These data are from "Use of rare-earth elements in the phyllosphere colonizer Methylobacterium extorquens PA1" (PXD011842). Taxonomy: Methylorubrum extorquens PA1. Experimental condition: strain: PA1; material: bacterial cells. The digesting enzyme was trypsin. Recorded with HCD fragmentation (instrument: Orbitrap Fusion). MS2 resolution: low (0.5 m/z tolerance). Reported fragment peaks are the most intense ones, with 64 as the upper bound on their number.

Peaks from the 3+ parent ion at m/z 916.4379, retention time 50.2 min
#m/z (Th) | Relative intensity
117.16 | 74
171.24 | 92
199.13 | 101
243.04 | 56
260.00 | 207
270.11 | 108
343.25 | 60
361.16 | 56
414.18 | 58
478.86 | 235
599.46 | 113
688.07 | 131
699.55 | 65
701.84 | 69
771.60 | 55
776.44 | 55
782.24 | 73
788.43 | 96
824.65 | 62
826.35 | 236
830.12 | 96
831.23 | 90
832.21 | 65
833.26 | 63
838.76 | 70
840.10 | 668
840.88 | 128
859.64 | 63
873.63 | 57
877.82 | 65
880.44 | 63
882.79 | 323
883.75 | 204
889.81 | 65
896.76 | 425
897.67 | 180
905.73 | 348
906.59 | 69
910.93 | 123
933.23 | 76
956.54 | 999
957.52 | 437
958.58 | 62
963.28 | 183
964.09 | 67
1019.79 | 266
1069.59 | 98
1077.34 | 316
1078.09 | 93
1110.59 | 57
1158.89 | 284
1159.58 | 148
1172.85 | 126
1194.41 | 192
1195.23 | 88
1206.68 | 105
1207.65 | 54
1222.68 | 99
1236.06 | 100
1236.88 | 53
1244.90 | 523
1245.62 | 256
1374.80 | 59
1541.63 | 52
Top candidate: VC(cam)TAYDIDGQRFDHLPASQAAQQR - 0.99
Modified residues: carbamidomethylation on C2
Formula: C116H179N37O39S
Bond coverage: 11 of 23
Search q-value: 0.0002
Source protein: Adenylosuccinate synthetase (purA, B7L289)
Taxon: Methylorubrum extorquens
Residues whose order the peaks leave open: V1-C2, A4-Y5, G9-D13, S18-R24
Ions assigned: b(2) (260.00); b(3)-H2O (343.25); b(3) (361.16); y(9)++ (478.86); y(7) (788.43); y(22)+++ (830.12); b(14)++ (840.10); y(8) (859.64); b(15)++ (896.76); y(16)++ (905.73); y(9) (956.54); y(9) M+1 (957.52); y(17)++ (963.28); y(18)++ (1019.79); y(10) (1069.59); y(19)++ (1077.34); y(20)++ or b(21)++ (1158.89); y(21)++ (1194.41); y(11) (1206.68); y(11) M+1 (1207.65); y(22)-NH3++ or y(22)-H2O++ (1236.06); y(22)++ (1244.90); b(13) (1541.63)